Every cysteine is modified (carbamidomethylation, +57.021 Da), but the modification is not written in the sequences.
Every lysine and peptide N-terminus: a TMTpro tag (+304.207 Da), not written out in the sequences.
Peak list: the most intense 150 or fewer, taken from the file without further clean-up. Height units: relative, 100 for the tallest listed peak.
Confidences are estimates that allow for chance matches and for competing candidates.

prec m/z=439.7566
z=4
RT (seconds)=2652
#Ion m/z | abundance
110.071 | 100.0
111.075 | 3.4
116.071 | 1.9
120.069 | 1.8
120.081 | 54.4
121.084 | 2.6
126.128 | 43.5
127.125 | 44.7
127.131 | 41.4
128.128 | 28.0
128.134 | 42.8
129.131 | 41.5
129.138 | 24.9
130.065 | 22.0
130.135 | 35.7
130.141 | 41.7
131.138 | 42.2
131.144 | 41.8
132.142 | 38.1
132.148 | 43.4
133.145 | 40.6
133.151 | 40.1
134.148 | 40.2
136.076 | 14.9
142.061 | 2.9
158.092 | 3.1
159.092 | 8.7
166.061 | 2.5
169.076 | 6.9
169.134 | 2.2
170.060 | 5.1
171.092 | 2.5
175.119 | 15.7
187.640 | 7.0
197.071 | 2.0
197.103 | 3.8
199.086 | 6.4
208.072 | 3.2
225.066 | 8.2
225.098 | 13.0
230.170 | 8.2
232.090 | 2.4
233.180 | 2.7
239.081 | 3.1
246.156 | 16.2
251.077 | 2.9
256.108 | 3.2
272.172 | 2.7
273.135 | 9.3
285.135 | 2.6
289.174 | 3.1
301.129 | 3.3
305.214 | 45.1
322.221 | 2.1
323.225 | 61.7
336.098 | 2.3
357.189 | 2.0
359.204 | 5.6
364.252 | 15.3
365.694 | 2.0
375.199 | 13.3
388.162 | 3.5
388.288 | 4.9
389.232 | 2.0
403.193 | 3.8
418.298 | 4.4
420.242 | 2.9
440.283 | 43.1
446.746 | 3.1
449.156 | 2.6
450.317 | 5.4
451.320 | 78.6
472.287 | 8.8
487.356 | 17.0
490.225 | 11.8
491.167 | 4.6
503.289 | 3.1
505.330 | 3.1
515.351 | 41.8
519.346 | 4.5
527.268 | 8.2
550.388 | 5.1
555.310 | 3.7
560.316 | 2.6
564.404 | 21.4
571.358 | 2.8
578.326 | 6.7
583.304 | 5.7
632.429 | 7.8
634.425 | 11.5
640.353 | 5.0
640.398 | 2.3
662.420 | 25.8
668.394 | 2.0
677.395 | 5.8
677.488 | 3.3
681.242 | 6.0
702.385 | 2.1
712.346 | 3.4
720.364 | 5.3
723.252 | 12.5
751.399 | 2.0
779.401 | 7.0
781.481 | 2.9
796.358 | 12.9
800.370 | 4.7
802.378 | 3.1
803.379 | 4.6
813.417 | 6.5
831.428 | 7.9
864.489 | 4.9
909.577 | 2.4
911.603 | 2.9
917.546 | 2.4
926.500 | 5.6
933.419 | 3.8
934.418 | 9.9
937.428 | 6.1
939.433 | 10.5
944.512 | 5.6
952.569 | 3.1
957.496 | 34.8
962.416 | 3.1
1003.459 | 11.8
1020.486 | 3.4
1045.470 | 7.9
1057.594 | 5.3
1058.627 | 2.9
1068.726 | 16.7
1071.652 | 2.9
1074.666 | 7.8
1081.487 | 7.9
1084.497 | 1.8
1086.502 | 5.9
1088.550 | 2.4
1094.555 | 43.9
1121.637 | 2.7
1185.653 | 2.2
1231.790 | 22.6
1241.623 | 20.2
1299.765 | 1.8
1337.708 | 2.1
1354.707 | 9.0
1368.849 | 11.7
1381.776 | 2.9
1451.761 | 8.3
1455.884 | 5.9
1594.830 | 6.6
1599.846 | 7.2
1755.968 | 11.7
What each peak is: 110.071 [imm. H], 111.075 [imm. H+i], 126.128 [tag reporter], 127.125 [tag reporter], 127.131 [tag reporter], 128.128 [tag reporter], 128.134 [tag reporter], 129.131 [tag reporter], 129.138 [tag reporter], 130.135 [tag reporter], 130.141 [tag reporter], 131.138 [tag reporter], 131.144 [tag reporter], 132.142 [tag reporter], 132.148 [tag reporter], 133.145 [tag reporter], 133.151 [tag reporter], 134.148 [tag reporter], 158.092 [y1-NH3], 175.119 [y1], 272.172 [y2], 305.214 [whole tag], 359.204 [y3], 365.694 [b4(2+)], 472.287 [y4], 571.358 [y5], 813.417 [b5-H2O], 831.428 [b5], 926.500 [b6-H2O], 944.512 [b6], 1057.594 [b7], 1185.653 [b8]
Leading candidate: NSSHTLLQVLSPR
Reliability: 90%
Monoisotopic mass: 1754.9964 Da
Cleavages seen: 9 of 12
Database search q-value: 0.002

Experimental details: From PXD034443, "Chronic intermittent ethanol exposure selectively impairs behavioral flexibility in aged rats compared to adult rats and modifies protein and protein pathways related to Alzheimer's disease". Derived from Rattus norvegicus. Sample conditions: material: hippocampus; time: young adult (8 weeks old at start); tmt mix: ethanol gavage and water gavage rats; fraction: 17. The proteins underwent trypsin digestion. Spectra were acquired on Q Exactive HF.